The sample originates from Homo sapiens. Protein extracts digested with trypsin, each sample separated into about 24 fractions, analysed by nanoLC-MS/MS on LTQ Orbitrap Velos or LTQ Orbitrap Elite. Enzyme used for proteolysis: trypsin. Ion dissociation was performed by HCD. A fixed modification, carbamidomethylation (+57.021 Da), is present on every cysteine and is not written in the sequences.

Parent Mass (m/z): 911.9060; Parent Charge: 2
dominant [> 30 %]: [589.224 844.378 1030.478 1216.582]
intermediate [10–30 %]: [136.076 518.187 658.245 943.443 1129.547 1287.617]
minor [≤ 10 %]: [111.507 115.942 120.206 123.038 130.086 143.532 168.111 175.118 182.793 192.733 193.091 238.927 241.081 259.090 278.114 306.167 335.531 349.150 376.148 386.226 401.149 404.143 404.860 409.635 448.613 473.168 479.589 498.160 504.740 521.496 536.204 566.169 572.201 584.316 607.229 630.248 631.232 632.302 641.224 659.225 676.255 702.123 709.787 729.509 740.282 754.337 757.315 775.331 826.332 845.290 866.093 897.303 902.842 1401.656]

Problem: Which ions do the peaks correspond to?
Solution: {"175.118": "y1 +R", "632.302": "y6", "844.378": "y8 +PD", "943.443": "y9 +V", "1030.478": "y10 +S", "1129.547": "y11 +V", "1216.582": "y12 +S", "1287.617": "y13 +A", "1401.656": "y14 +N", "259.090": "b2 +[Acetyl]-TD", "536.204": "b4 +YN", "607.229": "b5 +A", "241.081": "b2-H2O", "404.143": "b3-H2O", "518.187": "b4-H2O", "589.224": "b5-H2O", "676.255": "b6-H2O", "775.331": "b7-H2O", "278.114": "YN internal", "349.150": "YNA internal", "136.076": "immonium Y"}

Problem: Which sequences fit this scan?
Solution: [Acetyl]-TDYNASVSVPDSSGPER [confident]

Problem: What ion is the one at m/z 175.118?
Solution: The identity of the m/z 175.118 peak is y1: the last residue (R), charge 1+.

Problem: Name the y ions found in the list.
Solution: y1, y6, y8, y9, y10, y11, y12, y13 and y14.

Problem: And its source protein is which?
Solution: Heterogeneous nuclear ribonucleoprotein K (HNRNPK, P61978), residues 70 to 86.

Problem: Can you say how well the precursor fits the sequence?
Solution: The mass error is -2.3 ppm, as the calculated m/z is 911.9081.